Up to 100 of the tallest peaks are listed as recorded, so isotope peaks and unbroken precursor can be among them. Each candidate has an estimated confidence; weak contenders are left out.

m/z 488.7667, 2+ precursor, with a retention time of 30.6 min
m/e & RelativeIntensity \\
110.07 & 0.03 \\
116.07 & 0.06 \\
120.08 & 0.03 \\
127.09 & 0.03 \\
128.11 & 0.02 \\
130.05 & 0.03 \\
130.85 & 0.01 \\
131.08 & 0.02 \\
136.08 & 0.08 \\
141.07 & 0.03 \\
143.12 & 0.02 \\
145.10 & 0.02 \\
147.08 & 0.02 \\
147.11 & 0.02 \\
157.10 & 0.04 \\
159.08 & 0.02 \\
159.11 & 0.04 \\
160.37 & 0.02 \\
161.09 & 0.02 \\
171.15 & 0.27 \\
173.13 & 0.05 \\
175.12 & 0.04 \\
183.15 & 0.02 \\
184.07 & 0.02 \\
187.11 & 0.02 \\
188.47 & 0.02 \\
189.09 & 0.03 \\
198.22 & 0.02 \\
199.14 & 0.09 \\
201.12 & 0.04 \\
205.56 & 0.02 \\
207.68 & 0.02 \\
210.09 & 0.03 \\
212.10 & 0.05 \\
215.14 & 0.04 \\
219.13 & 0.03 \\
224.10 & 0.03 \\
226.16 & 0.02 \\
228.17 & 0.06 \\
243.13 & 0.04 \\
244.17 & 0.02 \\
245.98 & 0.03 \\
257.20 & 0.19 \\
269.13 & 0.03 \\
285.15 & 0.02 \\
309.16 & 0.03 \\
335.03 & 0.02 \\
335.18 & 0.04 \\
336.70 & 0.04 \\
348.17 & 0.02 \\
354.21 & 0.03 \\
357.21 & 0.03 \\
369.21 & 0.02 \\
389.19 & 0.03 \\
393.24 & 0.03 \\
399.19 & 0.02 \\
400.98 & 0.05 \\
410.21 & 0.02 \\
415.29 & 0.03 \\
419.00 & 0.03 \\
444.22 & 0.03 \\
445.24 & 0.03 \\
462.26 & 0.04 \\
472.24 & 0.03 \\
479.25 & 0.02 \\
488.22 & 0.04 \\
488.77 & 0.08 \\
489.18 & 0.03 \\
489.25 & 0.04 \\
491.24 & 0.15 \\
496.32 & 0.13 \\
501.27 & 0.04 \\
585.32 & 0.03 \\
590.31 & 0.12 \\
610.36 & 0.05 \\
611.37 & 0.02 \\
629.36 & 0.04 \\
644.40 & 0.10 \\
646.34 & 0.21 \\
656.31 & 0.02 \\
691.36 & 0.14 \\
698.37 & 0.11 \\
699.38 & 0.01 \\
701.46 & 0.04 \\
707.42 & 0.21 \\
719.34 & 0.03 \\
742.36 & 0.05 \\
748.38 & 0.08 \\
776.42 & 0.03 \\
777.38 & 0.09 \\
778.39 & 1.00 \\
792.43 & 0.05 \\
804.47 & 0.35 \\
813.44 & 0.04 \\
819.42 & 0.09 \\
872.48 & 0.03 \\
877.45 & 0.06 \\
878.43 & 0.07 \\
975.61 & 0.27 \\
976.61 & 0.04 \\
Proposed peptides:
* VVSTVGMQR (99%)
Mods: none; Formula: C40H73N13O13S; Monoisotopic mass: 975.5172 Da; Precursor error: +1.7 ppm; Bonds covered: 6 of 8; Protein: Keratin, type I cytoskeletal 20 (KRT20, P35900); Species: Homo sapiens; Measured neutral mass: 975.519 Da; Order not shown by the fragments: G6-Q8
Interpreted peaks:
171.15 → a2
175.12 → y1
199.14 → b2
369.21 → b4-H2O
488.77 → parent^2
491.24 → y4
590.31 → y5
691.36 → y6
778.39 → y7
877.45 → y8

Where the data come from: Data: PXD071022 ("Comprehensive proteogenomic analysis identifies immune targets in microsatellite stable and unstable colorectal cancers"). The analysed material came from Homo sapiens. Conditions of this sample: material: primary tumor tissue (colon); clinical group: colorectal adenocarcinoma; extract: HLA class I peptides (W6/32 immunoprecipitation). Enzyme: none (no digestion step). The instrument used was Orbitrap Ascend.